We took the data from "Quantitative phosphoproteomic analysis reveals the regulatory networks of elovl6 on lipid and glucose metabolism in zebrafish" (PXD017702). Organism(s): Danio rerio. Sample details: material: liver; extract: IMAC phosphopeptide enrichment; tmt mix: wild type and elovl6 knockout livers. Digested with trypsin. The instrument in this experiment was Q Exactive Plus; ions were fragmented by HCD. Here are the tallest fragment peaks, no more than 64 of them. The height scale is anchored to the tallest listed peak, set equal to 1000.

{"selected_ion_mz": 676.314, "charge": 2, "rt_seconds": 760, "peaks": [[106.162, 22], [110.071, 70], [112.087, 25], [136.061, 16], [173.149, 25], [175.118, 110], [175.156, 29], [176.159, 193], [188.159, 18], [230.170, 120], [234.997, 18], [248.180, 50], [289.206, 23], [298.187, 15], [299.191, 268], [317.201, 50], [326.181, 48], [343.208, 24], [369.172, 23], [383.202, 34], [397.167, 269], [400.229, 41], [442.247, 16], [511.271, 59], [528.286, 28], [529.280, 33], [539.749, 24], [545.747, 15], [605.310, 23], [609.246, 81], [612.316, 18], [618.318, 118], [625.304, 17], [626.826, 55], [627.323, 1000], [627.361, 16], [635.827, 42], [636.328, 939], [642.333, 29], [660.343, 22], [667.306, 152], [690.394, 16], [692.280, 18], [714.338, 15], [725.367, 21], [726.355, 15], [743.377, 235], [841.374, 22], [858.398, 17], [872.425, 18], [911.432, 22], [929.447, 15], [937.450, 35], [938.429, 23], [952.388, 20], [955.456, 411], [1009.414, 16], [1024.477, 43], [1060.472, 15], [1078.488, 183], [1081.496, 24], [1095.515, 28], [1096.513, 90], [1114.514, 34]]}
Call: [+229.1629]-S[+79.9663]PDTNQGPAR
P(correct): 99%
Modified residues: a TMT 6/10/11-plex tag on the N-terminus and phosphorylation on S1; Molecular formula: C49[13C]4H88N16[15N]O22P; Bond coverage: 8 of 9; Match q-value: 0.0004; Species: Danio rerio; Order not shown by the fragments: P8-A9
Matched peaks: 112.087 is immonium R-NH3, 175.118 is y1, 230.170 is whole tag, 326.181 is y3-NH3, 343.208 is y3, 369.172 is a1, 383.202 is y4-NH3, 397.167 is b1, 400.229 is y4, 511.271 is b3-H3PO4, 528.286 is y5, 609.246 is b3, 612.316 is b4-H3PO4, 625.304 is y6-NH3, 627.323 is parent-H3PO4²⁺, 642.333 is y6, 667.306 is parent-H2O²⁺, 692.280 is b4-H2O, 725.367 is y7-H2O, 726.355 is b5-H3PO4, 743.377 is y7, 841.374 is y8-NH3, 858.398 is y8, 911.432 is b7-H3PO4, 937.450 is y9-H2O, 938.429 is y9-NH3, 952.388 is b6, 955.456 is y9, 1009.414 is b7